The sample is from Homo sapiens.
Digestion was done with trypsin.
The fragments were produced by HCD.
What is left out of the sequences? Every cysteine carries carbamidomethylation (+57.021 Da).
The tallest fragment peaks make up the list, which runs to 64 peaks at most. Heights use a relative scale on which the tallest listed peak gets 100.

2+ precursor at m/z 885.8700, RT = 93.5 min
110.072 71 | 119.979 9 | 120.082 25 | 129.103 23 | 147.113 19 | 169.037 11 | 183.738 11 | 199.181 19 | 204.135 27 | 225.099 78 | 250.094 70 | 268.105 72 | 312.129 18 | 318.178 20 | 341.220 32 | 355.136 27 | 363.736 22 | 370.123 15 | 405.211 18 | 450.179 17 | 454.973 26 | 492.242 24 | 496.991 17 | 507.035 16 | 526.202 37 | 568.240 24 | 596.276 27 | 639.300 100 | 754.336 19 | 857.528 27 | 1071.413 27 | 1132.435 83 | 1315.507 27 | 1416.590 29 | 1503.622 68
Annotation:
- imm. H, 110.072
- imm. F, 120.082
- y1-H2O, 129.103
- y1, 147.113
- y2, 204.135
- int. HS, 225.099
- b2-H2O, 250.094
- b2, 268.105
- y3, 318.178
- b3, 355.136
- y4, 405.211
- y5, 492.242
- b5, 526.202
- y7, 754.336
- y13, 1416.590
- y14, 1503.622
Rank 1: [+43.0058]-SHSGNISCMDFSSNGK (confidence 90%)
Modifications: carbamylation on the N-terminus
Bond coverage: 9 of 15
Taxon: Homo sapiens
Observed mass: 1769.725 Da
Residues the ladder does not order: S1-H2, G4-N5, I6-M9, D10-F11